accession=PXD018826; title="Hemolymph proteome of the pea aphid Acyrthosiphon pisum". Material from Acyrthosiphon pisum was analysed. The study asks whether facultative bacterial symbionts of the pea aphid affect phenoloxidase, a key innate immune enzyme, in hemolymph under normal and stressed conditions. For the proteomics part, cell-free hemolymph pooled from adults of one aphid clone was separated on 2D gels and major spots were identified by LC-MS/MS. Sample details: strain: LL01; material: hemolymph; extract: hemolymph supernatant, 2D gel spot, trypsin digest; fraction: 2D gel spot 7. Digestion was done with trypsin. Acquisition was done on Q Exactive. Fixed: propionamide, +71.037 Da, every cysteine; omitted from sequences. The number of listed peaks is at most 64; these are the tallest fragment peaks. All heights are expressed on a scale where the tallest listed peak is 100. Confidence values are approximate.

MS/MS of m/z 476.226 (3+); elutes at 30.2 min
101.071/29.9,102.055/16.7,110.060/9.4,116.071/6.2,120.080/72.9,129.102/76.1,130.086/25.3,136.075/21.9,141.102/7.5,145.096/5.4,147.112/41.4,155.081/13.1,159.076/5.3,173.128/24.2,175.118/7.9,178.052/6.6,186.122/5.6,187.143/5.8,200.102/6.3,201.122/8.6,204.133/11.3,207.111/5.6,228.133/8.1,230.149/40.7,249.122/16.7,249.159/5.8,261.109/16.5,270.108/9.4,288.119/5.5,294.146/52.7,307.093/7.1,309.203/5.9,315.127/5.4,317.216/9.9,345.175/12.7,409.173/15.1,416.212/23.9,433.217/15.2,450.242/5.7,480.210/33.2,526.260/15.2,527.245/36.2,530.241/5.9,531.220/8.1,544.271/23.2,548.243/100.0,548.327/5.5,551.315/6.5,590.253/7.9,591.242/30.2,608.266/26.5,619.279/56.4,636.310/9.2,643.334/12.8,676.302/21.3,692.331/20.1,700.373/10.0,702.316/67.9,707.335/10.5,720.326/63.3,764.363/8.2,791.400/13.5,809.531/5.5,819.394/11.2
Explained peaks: 147.112 y1 | 294.146 y2 | 409.173 y3 | 480.210 y4 | 608.266 y5 | 707.335 y6 | 433.217 b3 | 548.243 b4 | 619.279 b5 | 720.326 b6 | 819.394 b7 | 129.102 y1-H2O | 130.086 y1-NH3 | 230.149 y2-CH4SO | 345.175 y3-CH4SO | 416.212 y4-CH4SO | 544.271 y5-CH4SO | 590.253 y5-H2O | 591.242 y5-NH3 | 643.334 y6-CH4SO | 531.220 b4-NH3 | 702.316 b6-H2O | 692.331 a6 | 791.400 a7 | 173.128 int. TV-CO | 200.102 int. QA | 201.122 int. TV | 228.133 int. VQ | 270.108 int. DAT-H2O | 288.119 int. DAT | 315.127 int. QAD | 101.071 Q immonium | 102.055 E immonium | 120.080 F immonium
Putative peptide: RFEDATVQADM(ox)K (0.99)
Mods: oxidation on M11 | Chemical formula: C59H95N17O22S | Share of listed intensity explained: 76% | Bonds covered: 9 of 11 | Protein: Heat shock 70 kDa protein cognate 4 (A0A8R2A5A3) | Residues: 78-89 | Precursor neutral mass: 1425.656 Da | Stretches of unproven order: R1-E3